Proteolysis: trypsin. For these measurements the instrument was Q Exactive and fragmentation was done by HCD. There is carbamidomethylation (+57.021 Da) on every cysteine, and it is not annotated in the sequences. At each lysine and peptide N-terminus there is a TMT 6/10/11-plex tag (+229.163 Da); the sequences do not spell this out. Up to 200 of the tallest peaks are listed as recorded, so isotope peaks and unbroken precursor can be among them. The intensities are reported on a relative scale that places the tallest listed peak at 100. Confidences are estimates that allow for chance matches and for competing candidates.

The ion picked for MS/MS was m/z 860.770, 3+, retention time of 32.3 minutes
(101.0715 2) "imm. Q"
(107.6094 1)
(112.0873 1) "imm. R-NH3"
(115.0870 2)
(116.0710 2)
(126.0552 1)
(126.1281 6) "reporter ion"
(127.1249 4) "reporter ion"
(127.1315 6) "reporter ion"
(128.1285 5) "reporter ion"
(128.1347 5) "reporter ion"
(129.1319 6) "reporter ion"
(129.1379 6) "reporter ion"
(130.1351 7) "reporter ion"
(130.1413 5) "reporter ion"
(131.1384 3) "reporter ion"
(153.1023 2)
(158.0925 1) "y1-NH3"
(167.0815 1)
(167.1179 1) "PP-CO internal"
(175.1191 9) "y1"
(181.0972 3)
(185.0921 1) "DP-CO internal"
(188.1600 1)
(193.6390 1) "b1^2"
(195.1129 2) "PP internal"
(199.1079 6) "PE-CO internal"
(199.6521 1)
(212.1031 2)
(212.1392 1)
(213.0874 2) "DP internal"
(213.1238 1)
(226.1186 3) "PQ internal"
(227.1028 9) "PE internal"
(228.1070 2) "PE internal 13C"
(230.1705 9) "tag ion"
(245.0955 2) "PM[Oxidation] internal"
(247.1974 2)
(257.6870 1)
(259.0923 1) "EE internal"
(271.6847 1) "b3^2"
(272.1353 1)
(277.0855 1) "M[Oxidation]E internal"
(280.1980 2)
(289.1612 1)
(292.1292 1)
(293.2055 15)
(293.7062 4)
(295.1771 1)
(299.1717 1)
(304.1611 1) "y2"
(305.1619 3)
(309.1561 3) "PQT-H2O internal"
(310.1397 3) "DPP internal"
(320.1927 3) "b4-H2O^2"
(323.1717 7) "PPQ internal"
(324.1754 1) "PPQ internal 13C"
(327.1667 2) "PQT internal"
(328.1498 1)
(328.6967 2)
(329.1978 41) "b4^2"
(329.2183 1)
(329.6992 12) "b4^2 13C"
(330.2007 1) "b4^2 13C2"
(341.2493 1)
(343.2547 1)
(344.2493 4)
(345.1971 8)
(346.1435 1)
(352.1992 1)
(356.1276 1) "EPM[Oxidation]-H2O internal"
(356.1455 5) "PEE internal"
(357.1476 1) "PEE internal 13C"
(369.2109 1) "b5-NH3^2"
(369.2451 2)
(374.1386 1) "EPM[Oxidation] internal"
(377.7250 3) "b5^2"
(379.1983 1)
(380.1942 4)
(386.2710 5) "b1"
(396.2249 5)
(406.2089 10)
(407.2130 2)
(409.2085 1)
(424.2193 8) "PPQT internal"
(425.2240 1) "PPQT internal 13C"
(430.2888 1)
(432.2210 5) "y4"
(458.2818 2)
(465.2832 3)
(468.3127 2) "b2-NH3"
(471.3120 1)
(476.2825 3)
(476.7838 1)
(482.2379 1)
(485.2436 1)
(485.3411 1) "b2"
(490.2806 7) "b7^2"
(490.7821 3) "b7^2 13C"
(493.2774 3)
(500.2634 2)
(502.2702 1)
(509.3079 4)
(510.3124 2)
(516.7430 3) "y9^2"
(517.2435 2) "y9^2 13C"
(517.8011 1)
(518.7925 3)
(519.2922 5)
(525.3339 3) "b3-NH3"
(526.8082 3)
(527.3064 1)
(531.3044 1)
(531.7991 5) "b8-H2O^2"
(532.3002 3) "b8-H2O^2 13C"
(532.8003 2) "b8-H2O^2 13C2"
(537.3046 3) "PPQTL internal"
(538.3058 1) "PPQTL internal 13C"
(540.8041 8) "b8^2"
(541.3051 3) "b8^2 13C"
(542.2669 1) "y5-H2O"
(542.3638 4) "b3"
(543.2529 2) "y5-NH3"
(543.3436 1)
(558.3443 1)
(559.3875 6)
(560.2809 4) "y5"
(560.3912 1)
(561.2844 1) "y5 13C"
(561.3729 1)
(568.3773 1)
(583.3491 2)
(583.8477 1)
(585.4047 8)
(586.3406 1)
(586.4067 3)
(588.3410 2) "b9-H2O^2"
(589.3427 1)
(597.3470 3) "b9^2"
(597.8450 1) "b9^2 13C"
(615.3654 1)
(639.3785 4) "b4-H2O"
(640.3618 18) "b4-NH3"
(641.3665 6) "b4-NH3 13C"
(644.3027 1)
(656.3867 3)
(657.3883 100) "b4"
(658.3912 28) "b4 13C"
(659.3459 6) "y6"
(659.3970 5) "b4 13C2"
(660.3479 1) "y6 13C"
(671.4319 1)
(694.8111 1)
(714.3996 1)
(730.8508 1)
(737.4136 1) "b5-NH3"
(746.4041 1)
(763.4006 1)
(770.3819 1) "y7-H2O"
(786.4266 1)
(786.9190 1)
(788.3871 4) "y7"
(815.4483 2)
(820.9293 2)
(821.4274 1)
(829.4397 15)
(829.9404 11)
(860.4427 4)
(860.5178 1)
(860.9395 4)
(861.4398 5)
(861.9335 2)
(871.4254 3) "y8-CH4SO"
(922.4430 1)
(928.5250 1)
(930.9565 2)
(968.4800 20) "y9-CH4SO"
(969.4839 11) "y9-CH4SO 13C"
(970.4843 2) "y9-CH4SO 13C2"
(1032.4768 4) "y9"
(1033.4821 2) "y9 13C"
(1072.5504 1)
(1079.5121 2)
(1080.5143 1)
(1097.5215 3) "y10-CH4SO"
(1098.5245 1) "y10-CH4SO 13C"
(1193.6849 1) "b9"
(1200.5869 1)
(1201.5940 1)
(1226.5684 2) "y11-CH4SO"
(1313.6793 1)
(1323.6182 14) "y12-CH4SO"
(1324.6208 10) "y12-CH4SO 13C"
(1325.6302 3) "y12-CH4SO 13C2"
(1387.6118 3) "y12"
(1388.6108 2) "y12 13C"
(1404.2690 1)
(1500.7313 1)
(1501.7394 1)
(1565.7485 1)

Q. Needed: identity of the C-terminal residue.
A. That is arginine (R).

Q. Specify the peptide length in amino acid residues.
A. Residues: 21.

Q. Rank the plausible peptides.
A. RVGDPPQTLPEEPM[Oxidation]EVQGAER
Match probability: 99%

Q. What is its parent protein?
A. Large proline-rich protein BAG6 (Bag6, Q9Z1R2), residues 964 to 984.

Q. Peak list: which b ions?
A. b1, b2, b3, b4, b5, b7, b8 and b9.

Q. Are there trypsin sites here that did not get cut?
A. Cleavage was missed after R1, for a total of 1.

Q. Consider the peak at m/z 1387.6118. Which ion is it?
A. Peak m/z 1387.6118 -> y12: the last 12 residues (PEEPMEVQGAER), charge 1+.